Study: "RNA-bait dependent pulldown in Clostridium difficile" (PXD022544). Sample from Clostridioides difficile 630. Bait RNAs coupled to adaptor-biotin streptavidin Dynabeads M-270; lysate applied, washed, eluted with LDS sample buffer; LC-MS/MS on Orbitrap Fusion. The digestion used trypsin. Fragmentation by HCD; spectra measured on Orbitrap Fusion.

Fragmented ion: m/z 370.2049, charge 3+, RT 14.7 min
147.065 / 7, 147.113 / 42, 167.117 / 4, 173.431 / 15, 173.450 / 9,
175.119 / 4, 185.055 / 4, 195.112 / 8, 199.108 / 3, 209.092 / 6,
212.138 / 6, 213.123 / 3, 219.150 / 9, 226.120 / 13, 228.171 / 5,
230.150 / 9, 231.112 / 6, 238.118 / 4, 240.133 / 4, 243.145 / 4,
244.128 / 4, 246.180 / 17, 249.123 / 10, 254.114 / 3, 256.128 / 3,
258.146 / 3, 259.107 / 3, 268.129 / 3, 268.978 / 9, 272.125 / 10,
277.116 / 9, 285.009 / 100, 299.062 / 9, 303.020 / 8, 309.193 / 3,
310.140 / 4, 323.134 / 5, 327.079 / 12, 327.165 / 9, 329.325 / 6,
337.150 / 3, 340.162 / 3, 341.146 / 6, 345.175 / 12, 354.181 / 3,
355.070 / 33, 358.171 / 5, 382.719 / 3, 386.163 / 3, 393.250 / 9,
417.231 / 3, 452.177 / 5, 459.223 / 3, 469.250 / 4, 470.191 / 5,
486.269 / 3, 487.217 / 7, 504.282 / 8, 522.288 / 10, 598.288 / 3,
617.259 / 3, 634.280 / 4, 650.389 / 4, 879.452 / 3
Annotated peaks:
* 147.113 = y1
* 212.138 = b2-H2O
* 213.123 = b2-NH3
* 228.171 = y2-H2O
* 230.150 = b2
* 246.180 = y2
* 327.165 = b3-H2O
* 345.175 = b3
* 358.171 = internal-KDN
* 382.719 = y6²⁺
* 393.250 = y3
* 459.223 = b4
* 486.269 = internal-KDNK
* 487.217 = internal-DNKE
* 504.282 = y8²⁺
* 522.288 = y4
* 650.389 = y5
* 879.452 = y7
First choice: TKDNKEFVK
Assignment confidence: secure, 99%
Other possibilities: -
Formula: C49H81N13O16
Calculated mass: 1107.5924 Da
Matched intensity: 29%
From protein: Transcription termination factor Rho (rho, Q180Y6)
Location: 516-524
Protein's organism: Clostridioides difficile
Precursor neutral mass: 1107.593 Da
Order taken from the database: none